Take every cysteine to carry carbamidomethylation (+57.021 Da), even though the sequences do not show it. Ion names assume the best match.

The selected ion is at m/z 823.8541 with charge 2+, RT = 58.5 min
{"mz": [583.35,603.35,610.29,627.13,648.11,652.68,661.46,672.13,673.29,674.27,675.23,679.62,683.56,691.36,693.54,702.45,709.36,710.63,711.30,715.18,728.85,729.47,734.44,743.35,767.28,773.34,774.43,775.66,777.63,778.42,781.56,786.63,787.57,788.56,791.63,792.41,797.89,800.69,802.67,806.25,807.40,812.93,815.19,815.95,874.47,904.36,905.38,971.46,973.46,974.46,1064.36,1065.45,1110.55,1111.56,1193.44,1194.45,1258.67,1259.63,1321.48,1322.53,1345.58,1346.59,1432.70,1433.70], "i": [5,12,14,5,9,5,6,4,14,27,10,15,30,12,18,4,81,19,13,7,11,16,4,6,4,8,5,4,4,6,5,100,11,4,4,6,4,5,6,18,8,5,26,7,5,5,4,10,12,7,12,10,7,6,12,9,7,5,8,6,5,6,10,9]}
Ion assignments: 674.27 -> y6, 773.34 -> y7, 904.36 -> y8, 1064.36 -> y9, 1193.44 -> y10, 1321.48 -> y11, 661.46 -> y11++, 767.28 -> y13++, 583.35 -> b5, 743.35 -> b6, 874.47 -> b7, 973.46 -> b8, 1110.55 -> b9, 693.54 -> b11++, 728.85 -> b12++, 786.63 -> b13++, 815.19 -> parent-H2O++, 675.23 -> y6 isotope, 974.46 -> b8 isotope, 1065.45 -> y9 isotope, 1111.56 -> b9 isotope, 1194.45 -> y10 isotope, 1322.53 -> y11 isotope
Match: LLVQECMVHDCADG
Match probability: 0.99
Modifications: only the fixed ones; Chemical formula: C66H107N19O24S3; Calculated mass: 1645.6898 Da; Precursor error: +2.3 ppm; Explained intensity: 43%; Bonds covered: 11 of 13; Protein match: Urokinase-type plasminogen activator (PLAU, P00749); Species: Homo sapiens; Precursor neutral mass: 1645.694 Da; Peptide ends: one end was not made by the enzyme

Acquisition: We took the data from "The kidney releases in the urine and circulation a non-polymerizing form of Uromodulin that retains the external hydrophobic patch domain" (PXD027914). Sample source (organism): Homo sapiens. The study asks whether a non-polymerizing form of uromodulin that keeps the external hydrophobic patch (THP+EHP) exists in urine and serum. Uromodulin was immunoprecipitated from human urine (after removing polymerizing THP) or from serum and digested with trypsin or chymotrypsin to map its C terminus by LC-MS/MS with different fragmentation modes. Recorded for this sample: method: Orbitrap Fusion Lumos, trypsin digest, CID. The protein sample was treated with trypsin for digestion. Fragmentation | CID. Fragments were measured at unit resolution, so match them within 0.5 m/z.